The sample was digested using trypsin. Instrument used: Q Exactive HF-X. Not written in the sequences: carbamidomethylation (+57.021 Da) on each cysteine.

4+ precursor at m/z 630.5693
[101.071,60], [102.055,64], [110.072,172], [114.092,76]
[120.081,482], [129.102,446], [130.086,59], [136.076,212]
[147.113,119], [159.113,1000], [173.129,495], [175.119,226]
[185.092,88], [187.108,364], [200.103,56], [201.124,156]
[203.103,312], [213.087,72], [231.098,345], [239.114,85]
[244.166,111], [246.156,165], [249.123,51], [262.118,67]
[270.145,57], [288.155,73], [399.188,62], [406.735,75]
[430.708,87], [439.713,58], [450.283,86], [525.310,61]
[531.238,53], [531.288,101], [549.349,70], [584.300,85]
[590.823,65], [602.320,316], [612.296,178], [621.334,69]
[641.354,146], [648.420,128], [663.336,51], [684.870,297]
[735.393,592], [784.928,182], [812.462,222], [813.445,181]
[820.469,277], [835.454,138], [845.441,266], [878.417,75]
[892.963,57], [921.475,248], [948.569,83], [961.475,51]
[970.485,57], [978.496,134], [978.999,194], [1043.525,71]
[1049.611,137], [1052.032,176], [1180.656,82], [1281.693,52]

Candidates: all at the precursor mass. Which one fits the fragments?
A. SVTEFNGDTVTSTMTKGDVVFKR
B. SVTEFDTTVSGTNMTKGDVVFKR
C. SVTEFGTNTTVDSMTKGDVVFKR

A - SVTEFNGDTVTSTMTKGDVVFKR. Matches (b and y ions) = 21 for A, 14 for B and 14 for C.

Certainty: 99%
Matched peaks:
  175.119 y1
  450.283 y3
  549.349 y4
  648.420 y5
  820.469 y7
  948.569 y8
  1049.611 y9
  525.310 y9++
  1180.656 y10
  1281.693 y11
  641.354 y11++
  684.870 y12++
  735.393 y13++
  784.928 y14++
  835.454 y15++
  892.963 y16++
  921.475 y17++
  978.496 y18++
  1052.032 y19++
  187.108 b2
  288.155 b3
  1043.525 y19-NH3++
  270.145 b3-H2O
  399.188 b4-H2O
  159.113 a2
  173.129 VT-CO internal
  201.124 VT internal
  203.103 TE-CO internal
  213.087 TE-H2O internal
  231.098 TE internal
  262.118 FN internal
  102.055 imm(E)
  120.081 imm(F)
  978.999 y18++ isotope